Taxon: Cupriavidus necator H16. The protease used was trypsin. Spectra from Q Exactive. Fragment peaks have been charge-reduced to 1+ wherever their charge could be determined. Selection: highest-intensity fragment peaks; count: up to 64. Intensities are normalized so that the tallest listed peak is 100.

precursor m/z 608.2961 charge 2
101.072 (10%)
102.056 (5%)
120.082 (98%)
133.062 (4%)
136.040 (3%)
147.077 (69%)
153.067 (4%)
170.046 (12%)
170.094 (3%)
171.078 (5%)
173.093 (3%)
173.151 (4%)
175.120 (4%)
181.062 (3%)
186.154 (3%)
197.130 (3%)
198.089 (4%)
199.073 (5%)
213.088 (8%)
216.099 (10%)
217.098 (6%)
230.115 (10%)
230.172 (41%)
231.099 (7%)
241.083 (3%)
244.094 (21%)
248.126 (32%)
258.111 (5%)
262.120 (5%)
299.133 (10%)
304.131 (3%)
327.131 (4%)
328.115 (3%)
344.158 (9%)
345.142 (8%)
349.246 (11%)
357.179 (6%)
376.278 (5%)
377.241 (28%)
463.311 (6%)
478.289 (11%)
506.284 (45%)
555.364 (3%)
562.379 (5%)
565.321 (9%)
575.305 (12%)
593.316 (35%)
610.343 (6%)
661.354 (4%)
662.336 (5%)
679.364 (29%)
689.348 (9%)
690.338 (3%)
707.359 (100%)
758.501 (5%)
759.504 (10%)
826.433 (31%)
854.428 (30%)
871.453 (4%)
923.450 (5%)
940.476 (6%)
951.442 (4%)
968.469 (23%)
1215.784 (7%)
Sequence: (+229.16)-FESNFNTQ
Confidence: 0.99
Modifications: a TMT 6/10/11-plex tag on the N-terminus
Error: +0.5 ppm
Bonds covered: 7 of 7
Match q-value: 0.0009
Observed mass: 1214.578 Da
Termini: one end was not made by the enzyme
Peaks accounted for:
101.072,immonium Q
102.056,immonium E
120.082,immonium F
147.077,y1
198.089,internal NT-H2O
216.099,internal NT
230.115,y2-H2O
230.172,whole tag
231.099,y2-NH3
248.126,y2
262.120,internal NF
344.158,y3-H2O
345.142,y3-NH3
349.246,a1
377.241,b1
478.289,a2
506.284,b2
565.321,a3
575.305,b3-H2O
593.316,b3
679.364,a4
689.348,b4-H2O
690.338,b4-NH3
707.359,b4
826.433,a5
854.428,b5
940.476,a6
951.442,b6-NH3
968.469,b6